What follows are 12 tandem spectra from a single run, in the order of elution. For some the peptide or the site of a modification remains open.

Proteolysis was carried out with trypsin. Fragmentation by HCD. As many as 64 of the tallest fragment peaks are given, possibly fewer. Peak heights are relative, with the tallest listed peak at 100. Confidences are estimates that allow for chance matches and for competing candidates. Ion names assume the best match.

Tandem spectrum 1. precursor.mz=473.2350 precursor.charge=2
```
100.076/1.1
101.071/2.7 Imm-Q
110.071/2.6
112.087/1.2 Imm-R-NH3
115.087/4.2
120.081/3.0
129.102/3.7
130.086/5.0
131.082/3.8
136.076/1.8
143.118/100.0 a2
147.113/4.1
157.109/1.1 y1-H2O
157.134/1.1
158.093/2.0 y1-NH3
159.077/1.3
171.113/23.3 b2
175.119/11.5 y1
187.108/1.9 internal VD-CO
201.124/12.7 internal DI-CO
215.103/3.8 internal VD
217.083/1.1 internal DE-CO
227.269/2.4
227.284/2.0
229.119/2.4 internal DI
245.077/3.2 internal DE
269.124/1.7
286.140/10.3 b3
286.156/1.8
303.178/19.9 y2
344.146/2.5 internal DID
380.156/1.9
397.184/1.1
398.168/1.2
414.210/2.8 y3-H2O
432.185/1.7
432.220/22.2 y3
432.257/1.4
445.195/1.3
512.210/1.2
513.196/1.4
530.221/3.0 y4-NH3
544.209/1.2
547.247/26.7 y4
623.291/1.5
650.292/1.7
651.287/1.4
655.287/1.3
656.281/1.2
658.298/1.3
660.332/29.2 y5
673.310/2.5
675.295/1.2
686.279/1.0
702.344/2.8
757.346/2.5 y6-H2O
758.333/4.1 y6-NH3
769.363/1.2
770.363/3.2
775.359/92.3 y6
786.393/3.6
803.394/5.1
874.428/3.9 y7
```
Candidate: AVDIDEQR 0.99

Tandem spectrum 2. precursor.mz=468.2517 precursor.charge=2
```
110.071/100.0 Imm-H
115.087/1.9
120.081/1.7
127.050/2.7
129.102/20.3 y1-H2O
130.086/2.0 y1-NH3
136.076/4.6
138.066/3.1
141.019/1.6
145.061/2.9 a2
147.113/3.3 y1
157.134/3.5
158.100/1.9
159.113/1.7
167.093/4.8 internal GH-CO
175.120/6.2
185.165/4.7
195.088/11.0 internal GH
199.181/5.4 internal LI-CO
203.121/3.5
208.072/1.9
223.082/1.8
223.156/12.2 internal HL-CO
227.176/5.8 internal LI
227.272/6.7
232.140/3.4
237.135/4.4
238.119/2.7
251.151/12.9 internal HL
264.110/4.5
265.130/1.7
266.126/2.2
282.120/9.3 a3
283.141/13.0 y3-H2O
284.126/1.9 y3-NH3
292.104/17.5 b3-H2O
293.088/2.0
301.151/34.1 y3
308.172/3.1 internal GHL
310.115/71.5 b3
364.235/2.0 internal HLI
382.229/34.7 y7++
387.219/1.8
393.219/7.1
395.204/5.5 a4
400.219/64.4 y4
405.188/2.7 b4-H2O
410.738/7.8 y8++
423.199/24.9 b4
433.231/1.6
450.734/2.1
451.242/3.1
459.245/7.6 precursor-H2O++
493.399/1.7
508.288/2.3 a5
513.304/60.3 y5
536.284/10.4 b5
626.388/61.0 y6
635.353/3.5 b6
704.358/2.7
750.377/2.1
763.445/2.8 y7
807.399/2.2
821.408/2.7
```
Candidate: DGHLIVN(-nh3)GK 0.75

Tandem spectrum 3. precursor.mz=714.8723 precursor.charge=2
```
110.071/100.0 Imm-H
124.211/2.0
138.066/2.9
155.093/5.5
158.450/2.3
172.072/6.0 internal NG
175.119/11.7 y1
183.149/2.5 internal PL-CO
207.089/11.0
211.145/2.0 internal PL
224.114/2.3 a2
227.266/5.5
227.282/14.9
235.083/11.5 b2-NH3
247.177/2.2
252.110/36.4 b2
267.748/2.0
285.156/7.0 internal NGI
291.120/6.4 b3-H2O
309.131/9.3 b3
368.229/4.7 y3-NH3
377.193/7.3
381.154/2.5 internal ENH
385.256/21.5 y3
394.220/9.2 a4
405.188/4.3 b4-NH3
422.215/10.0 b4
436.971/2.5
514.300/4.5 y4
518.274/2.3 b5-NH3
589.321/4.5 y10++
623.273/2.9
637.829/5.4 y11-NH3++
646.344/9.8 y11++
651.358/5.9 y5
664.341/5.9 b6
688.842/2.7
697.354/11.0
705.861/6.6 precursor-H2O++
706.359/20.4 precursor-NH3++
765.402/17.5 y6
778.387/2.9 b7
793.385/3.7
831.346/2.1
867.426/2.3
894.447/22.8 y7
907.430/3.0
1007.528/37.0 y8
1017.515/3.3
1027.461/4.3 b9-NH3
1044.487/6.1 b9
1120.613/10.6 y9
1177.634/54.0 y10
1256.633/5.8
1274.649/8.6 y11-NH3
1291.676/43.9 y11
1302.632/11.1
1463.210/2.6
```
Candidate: HNGIIENHEPLR 0.99

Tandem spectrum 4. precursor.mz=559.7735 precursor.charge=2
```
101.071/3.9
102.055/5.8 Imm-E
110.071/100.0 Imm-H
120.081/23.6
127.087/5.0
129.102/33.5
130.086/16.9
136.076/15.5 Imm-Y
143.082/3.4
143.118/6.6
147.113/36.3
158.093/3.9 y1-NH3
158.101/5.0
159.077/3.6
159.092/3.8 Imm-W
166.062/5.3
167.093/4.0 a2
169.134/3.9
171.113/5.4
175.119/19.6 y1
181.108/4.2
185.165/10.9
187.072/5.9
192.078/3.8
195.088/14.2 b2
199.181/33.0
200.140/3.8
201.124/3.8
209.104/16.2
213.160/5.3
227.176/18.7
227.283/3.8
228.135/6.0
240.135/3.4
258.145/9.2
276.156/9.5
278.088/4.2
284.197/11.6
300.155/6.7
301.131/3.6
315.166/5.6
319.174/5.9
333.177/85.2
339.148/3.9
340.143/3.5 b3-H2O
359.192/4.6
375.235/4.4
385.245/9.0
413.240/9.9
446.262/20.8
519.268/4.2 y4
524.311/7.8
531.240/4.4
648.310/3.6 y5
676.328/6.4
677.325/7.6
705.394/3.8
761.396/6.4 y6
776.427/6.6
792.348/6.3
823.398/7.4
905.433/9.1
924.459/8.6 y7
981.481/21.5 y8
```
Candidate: HGYLESWAR 0.95

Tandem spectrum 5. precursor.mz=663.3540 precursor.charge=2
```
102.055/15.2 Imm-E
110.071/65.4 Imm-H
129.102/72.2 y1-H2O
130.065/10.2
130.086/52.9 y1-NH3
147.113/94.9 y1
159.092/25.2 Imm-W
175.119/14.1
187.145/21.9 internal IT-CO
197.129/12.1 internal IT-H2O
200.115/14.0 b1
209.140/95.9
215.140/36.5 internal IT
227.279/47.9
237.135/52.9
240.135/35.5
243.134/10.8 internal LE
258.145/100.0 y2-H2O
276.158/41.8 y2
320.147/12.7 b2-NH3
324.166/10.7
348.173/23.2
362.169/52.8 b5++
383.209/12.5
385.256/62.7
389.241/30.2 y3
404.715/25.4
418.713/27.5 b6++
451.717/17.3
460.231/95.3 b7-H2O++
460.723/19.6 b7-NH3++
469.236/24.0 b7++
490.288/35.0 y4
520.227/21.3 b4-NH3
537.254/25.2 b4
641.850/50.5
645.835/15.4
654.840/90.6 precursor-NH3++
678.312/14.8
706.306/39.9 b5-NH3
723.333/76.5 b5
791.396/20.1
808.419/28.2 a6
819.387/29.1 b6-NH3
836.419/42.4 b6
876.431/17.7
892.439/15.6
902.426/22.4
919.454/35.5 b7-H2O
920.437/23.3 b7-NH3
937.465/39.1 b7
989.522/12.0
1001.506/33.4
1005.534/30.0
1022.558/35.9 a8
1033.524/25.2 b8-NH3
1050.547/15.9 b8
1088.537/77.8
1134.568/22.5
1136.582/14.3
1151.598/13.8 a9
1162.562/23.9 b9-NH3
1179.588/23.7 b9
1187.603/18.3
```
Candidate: (carb)-RHEAWITLEK 0.90

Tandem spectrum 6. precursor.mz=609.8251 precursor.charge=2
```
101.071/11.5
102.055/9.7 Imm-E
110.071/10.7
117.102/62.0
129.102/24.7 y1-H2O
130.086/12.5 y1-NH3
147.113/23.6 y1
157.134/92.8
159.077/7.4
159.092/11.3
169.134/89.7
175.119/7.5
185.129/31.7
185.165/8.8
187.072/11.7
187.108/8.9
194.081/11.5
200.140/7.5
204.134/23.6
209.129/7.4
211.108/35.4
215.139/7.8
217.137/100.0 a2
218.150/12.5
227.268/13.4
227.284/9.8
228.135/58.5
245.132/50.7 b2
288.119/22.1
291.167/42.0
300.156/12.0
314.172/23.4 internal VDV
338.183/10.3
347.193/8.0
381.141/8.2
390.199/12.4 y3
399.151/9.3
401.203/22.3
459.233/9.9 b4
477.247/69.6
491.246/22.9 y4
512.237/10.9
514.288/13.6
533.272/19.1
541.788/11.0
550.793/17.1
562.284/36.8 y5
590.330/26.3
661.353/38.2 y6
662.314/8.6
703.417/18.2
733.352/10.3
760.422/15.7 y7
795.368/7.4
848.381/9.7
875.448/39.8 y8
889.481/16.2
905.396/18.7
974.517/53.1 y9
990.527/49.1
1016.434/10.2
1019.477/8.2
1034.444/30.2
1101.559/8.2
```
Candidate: LMVDVVATNEK 0.99

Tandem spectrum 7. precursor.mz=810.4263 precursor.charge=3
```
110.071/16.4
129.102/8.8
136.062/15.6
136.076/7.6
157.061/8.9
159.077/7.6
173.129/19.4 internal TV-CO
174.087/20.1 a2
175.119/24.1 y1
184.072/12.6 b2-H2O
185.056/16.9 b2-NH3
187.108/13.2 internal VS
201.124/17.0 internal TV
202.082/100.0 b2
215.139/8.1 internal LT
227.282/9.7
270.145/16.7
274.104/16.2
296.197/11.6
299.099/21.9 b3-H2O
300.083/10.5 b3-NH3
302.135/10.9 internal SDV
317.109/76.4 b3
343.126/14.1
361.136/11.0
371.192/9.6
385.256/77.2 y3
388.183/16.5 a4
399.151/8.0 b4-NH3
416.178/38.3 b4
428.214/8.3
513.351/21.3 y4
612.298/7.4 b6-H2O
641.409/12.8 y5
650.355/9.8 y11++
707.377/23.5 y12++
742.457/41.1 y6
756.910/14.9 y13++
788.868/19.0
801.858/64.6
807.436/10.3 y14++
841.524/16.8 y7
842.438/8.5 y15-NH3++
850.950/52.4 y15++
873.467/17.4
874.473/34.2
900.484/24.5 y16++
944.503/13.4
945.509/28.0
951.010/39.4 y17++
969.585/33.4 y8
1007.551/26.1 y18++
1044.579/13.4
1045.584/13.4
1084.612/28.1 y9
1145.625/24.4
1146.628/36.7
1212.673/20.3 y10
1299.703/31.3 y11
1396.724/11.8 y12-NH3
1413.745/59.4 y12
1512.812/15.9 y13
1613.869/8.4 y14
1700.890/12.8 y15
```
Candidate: NSDVLTVSTVNSQDQVTQKPLR 0.99

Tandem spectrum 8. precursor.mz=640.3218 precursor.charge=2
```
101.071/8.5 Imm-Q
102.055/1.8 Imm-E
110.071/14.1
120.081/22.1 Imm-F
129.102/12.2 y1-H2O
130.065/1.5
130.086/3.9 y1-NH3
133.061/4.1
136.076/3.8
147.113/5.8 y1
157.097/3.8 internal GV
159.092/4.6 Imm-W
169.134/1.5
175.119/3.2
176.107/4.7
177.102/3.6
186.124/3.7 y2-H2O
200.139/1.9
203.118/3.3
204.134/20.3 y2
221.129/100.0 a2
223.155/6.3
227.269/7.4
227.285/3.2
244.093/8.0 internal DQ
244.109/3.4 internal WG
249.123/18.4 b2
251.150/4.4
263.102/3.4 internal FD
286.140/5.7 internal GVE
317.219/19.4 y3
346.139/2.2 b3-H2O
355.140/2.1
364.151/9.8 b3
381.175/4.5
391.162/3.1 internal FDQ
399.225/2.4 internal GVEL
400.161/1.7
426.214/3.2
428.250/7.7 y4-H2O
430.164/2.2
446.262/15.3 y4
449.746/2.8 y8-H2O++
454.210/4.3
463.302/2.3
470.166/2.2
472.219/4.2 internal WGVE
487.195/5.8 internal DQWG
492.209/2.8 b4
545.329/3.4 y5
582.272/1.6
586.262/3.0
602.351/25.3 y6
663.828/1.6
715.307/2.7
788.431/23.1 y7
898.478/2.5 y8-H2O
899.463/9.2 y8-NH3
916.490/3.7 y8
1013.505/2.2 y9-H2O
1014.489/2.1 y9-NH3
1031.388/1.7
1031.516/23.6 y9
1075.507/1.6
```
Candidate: TFDQWGVELGK 0.99

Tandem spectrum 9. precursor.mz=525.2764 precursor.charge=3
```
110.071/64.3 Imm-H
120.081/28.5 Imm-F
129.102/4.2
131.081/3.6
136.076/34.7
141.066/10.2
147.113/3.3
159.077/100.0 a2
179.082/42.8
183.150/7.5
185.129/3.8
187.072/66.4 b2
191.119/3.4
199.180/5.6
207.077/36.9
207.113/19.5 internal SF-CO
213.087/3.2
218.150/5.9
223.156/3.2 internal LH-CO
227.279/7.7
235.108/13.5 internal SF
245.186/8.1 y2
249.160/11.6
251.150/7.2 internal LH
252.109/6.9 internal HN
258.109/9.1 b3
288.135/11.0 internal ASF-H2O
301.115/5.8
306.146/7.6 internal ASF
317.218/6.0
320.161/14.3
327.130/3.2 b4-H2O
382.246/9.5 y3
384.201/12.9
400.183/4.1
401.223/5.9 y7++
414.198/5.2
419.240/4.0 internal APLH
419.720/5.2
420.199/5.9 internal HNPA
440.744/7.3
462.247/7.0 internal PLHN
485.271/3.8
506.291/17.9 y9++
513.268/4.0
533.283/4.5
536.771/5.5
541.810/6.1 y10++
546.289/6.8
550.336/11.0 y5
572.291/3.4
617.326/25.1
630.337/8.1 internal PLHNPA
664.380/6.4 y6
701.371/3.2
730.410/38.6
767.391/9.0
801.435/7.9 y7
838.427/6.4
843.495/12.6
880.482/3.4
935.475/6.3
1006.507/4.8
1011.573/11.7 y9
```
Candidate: DAASFAPLHNPAHLI 0.99

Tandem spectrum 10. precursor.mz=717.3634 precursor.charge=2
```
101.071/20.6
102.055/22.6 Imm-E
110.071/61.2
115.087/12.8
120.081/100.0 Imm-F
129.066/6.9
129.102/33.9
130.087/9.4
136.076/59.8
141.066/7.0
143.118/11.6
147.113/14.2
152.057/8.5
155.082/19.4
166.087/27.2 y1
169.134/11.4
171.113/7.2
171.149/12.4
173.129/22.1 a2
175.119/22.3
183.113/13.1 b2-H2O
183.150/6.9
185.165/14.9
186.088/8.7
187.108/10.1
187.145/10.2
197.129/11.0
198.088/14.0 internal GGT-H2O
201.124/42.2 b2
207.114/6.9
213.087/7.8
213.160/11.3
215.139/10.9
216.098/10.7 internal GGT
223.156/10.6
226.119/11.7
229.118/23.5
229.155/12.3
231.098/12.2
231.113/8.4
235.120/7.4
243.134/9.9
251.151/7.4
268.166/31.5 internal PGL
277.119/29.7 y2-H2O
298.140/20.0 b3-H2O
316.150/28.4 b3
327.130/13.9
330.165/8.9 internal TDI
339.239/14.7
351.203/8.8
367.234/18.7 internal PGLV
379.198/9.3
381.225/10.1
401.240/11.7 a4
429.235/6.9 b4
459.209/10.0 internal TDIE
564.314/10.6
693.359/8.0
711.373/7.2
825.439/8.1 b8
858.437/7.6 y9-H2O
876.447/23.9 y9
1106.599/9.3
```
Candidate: VTDIEPGLVGGTEF 0.90

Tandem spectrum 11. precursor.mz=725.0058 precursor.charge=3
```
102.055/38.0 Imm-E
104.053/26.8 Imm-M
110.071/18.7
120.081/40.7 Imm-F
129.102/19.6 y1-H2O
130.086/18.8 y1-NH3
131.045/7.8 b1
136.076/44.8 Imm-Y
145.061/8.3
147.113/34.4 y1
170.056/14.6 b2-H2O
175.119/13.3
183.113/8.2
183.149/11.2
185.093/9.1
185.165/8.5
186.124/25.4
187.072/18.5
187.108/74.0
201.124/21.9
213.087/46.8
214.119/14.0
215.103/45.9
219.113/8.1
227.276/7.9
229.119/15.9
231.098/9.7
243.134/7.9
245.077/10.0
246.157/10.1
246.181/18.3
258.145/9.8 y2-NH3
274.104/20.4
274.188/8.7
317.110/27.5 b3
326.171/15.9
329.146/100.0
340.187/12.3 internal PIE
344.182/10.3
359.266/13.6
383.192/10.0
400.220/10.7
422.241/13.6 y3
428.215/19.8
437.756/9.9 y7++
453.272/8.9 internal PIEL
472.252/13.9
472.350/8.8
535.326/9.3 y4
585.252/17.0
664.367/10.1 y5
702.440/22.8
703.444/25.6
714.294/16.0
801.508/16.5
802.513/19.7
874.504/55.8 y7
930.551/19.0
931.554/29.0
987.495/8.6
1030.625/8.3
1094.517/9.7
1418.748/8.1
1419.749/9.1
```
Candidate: (carb)-SGEIDMTYNNMPIELFQK 0.30

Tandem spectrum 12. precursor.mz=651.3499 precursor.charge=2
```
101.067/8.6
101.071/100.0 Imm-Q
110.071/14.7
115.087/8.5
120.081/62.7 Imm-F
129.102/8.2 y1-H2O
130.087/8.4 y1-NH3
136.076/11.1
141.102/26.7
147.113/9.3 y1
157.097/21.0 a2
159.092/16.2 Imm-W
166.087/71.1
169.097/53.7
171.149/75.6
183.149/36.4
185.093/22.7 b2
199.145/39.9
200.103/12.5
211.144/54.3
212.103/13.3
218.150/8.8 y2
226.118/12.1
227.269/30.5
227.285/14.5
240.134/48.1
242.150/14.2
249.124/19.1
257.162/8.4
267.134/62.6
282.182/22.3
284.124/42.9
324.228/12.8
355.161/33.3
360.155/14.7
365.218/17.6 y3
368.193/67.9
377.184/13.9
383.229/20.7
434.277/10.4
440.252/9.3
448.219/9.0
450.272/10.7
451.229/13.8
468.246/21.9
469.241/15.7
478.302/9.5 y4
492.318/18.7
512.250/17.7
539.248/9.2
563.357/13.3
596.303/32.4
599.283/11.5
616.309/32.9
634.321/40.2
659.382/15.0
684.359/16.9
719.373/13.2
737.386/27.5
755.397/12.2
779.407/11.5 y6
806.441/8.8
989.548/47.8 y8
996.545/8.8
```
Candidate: SPQPLWDIFAK 0.90